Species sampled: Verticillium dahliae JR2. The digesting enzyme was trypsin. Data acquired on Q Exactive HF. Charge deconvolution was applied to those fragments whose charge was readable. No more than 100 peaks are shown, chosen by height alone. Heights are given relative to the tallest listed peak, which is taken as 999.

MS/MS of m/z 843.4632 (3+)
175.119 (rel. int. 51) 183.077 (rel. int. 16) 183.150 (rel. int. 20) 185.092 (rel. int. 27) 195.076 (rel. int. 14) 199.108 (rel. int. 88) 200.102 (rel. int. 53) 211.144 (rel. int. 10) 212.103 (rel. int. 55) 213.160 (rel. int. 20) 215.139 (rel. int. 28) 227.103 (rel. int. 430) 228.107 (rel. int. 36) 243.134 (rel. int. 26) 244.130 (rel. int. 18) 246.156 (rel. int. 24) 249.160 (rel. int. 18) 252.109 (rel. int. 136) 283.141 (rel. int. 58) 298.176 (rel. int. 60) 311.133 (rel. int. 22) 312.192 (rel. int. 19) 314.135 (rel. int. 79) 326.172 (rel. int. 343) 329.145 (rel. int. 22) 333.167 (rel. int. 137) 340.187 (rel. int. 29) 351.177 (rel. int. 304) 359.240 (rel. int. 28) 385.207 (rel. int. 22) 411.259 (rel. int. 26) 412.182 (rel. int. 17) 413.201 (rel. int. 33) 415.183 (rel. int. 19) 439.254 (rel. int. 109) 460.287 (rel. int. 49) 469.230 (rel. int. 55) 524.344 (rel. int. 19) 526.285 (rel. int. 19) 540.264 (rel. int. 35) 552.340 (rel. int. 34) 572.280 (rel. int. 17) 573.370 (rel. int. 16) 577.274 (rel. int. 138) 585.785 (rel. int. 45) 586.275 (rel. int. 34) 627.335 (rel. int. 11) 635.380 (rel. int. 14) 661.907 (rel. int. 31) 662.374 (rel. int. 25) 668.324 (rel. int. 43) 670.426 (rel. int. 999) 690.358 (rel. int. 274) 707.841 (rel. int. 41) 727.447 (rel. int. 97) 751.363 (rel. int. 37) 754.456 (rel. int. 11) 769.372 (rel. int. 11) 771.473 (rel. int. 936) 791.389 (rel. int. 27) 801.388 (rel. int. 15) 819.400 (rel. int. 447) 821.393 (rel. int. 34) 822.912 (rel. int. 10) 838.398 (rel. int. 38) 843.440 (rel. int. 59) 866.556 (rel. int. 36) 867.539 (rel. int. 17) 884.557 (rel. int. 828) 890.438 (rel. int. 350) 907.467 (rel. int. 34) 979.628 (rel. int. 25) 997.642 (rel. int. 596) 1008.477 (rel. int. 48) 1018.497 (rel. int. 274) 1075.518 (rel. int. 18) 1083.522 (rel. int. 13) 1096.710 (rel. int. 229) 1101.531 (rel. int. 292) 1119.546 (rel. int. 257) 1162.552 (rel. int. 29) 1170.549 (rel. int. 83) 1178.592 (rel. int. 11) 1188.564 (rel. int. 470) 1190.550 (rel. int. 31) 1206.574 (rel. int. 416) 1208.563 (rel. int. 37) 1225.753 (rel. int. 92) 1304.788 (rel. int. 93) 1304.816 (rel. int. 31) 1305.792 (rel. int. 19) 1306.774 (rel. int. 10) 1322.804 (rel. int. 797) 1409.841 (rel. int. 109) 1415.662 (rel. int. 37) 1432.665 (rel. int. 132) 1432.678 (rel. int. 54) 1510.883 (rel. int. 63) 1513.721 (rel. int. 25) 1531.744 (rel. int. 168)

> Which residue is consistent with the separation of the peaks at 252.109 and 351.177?
Difference 99.068, in line with valine (V) (residue mass 99.068).

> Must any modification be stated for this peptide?
No modification to report.

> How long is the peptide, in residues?
23 amino acid residues.

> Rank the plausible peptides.
1. HNVPEIEAQTSPEVLLTPLTIAR [secure]

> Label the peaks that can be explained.
670.426 -> y_6; 771.473 -> y_7; 884.557 -> y_8; 1322.804 -> y_12; 997.642 -> y_9; 1188.564 -> b_11-H2O; 819.400 -> b_7; 227.103 -> int(PE); 1206.574 -> b_11; 890.438 -> b_8; 326.172 -> int(VPE); 351.177 -> b_3; 1101.531 -> b_10-H2O; 1018.497 -> b_9; 690.358 -> b_6; 1119.546 -> b_10; 1096.710 -> y_10; 1531.744 -> b_14; 577.274 -> b_5; 333.167 -> b_3-H2O; 252.109 -> b_2; 1432.665 -> b_13; 1409.841 -> y_13; 439.254 -> int(VPEI); 1304.788 -> y_12-H2O; 1225.753 -> y_11; 199.108 -> int(TP); 314.135 -> int(SPE); 1510.883 -> y_14; 469.230 -> int(PEIE); 200.102 -> int(AQ); 175.119 -> y_1; 460.287 -> y_4; 668.324 -> int(PEIEAQ); 707.841 -> b_13-H2O(2+); 228.107 -> int(PE) iso1; 540.264 -> int(PEIEA); 552.340 -> int(PEVLL); 413.201 -> int(SPEV); 661.907 -> y_12(2+); 340.187 -> int(PEI); 215.139 -> int(LT); 359.240 -> y_3; 185.092 -> int(SP); 243.134 -> int(EI); 1513.721 -> b_14-H2O; 979.628 -> y_9-H2O; 246.156 -> y_2; 329.145 -> int(EAQ); 311.133 -> int(EAQ-H2O); 213.160 -> int(VL); 183.150 -> int(PL-CO); 312.192 -> int(LTP); 1305.792 -> y_12-H2O iso1; 415.183 -> int(TSPE); 573.370 -> y_5; 801.388 -> b_7-H2O; 822.912 -> b_15(2+); 211.144 -> int(PL)

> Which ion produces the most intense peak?
m/z 670.426 corresponds to y_6, i.e. the last 6 residues (PLTIAR), charge 1+.

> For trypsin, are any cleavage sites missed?
No, none.

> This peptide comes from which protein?
Actin-related protein 2/3 complex subunit 4 (BJF96_g10143, A0A2J8CJN6), residues 33 to 55.

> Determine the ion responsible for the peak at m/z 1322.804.
m/z 1322.804 is labelled y_12, which refers to the last 12 residues (PEVLLTPLTIAR), charge 1+.